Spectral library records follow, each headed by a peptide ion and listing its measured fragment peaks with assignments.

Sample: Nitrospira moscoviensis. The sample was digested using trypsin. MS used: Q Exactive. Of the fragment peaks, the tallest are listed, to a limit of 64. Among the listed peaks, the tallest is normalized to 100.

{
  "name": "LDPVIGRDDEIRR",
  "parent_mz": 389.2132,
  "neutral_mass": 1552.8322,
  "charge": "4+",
  "moz": [111.043,112.086,120.080,129.054,129.102,130.085,136.075,143.080,147.064,147.112,158.091,167.054,169.133,175.118,181.060,183.112,186.086,187.071,191.084,197.127,201.122,204.097,204.134,215.138,217.079,219.078,222.654,223.063,225.041,229.117,243.133,244.165,245.075,249.159,256.164,276.100,285.008,287.175,299.062,306.157,344.689,347.173,355.068,357.157,373.079,375.168,377.205,377.542,410.229,442.580,456.227,474.237,548.286,556.304,556.794,557.288,565.307,606.330,614.837,659.329,660.315,676.340,677.342,836.125],
  "h": [12,6,24,20,46,8,5,16,16,9,6,7,27,43,6,18,16,16,12,10,17,7,14,49,14,5,31,13,6,9,53,10,5,7,7,9,10,16,5,10,8,11,100,8,11,17,9,9,14,22,5,11,9,6,15,11,11,8,6,5,6,6,11,6],
  "annotation": ["","imm R-NH3","","","","","","","","","y1-NH3","","","y1","","","","","","","a2","","","","","","y3²⁺","","","b2","","","","","","","","y4²⁺","","","y5²⁺","","","","","","y9³⁺","y9³⁺ 13C","y10³⁺","y11³⁺","","","","y9-H2O²⁺","y9-NH3²⁺","","y9²⁺","y10-NH3²⁺","y10²⁺","","","","",""]
}
Certainty: 99%

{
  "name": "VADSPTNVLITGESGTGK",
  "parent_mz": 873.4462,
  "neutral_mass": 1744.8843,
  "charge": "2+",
  "moz": [129.101,143.117,171.112,176.028,203.065,204.133,286.138,313.151,373.172,412.217,449.235,525.301,635.298,736.344,836.160,849.428,855.417,962.507,1061.575,1175.633,1276.672,1373.727,1513.269,1701.370],
  "h": [15,28,44,10,13,18,27,29,15,25,38,14,39,88,18,69,13,100,19,19,16,18,15,16],
  "annotation": ["y1-H2O","a2","b2","","int. DS","y2","b3","int. PTN","b4","int. PTNV","y5","int. PTNVL","y7","y8","","y9","","y10","y11","y12","y13","y14","",""]
}
Certainty: 99%